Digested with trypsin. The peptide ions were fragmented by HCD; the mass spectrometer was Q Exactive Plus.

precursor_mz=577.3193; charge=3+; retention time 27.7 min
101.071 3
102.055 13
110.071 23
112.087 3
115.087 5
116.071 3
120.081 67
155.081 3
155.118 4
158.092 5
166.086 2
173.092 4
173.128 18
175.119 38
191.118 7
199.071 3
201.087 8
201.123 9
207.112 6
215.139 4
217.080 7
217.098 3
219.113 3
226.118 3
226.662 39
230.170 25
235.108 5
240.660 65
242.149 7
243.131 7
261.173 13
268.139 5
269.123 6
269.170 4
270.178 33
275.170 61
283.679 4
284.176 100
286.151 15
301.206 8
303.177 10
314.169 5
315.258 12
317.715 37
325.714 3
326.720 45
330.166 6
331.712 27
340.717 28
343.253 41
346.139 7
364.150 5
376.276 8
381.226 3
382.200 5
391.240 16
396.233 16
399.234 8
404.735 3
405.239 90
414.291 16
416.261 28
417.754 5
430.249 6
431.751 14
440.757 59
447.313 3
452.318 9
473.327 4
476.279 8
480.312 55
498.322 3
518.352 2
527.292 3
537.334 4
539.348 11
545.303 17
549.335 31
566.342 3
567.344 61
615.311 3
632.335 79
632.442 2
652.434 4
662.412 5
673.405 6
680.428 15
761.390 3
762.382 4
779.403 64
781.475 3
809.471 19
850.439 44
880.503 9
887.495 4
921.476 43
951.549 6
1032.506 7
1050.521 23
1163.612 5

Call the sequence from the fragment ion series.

For precursor m/z 577.3193 and charge 3+: neutral mass 1728.936 Da.

The y series is read from the C-terminus and starts from water plus a proton (19.018):
y1 175.119: +156.101 = R
y2 303.177: +128.058 = Q
y3 416.261: +113.084 = L/I
y4 545.303: +129.042 = E
y5 632.335: +87.032 = S
y6 779.403: +147.068 = F
y7 850.439: +71.036 = A
y8 921.476: +71.037 = A
y9 1050.521: +129.045 = E
y10 1163.612: +113.091 = L/I
From the final y ion to the whole peptide (MH+): 566.33 = unidentified residues

b ladder, read from the N-terminal end, beginning with a proton (1.007):
b1 343.253: +342.246 = L/I with the terminal +229.16
b2 480.312: +137.059 = H
b3 567.344: +87.032 = S
b4 680.428: +113.084 = L/I
b5 809.471: +129.043 = E
b6 880.503: +71.032 = A
b7 951.549: +71.046 = A

For the matched peptide, [+229.1629]-LHSLEAAFSELQR, the calculated mass is 1728.936 Da. Telling L from I takes more than these masses.

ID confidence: 0.99
Fragment assignments:
  101.07 immonium Q
  102.06 immonium E
  110.07 immonium H
  112.09 immonium R-NH3
  120.08 immonium F
  158.09 y1-NH3
  173.09 int(EA-CO)
  173.13 int(SL-CO)
  175.12 y1
  191.12 int(AF-CO)
  199.07 int(SE-H2O)
  201.09 int(EA)
  201.12 int(SL)
  207.11 int(FS-CO)
  215.14 int(LE-CO)
  217.08 int(SE)
  217.10 int(FS-H2O)
  219.11 int(AF)
  230.17 whole tag
  235.11 int(FS)
  240.66 b2++
  242.15 int(LQ)
  243.13 int(LE)
  275.17 b3-H2O++
  284.18 b3++
  286.15 y2-NH3
  303.18 y2
  314.17 int(LEA)
  315.26 a1
  330.17 int(SLE)
  331.71 b4-H2O++
  340.72 b4++
  343.25 b1
  346.14 int(FSE-H2O)
  364.15 int(FSE)
  396.23 b5-H2O++
  399.23 y3-NH3
  405.24 b5++
  416.26 y3
  431.75 b6-H2O++
  440.76 b6++
  452.32 a2
  476.28 b7++
  480.31 b2
  527.29 y4-H2O
  539.35 a3
  545.30 y4
  549.34 b3-H2O
  567.34 b3
  615.31 y5-NH3
  632.34 y5
  652.43 a4
  662.41 b4-H2O
  680.43 b4
  761.39 y6-H2O
  762.38 y6-NH3
  779.40 y6
  781.48 a5
  809.47 b5
  850.44 y7
  880.50 b6
  921.48 y8
  951.55 b7
  1032.51 y9-H2O
  1050.52 y9
  1163.61 y10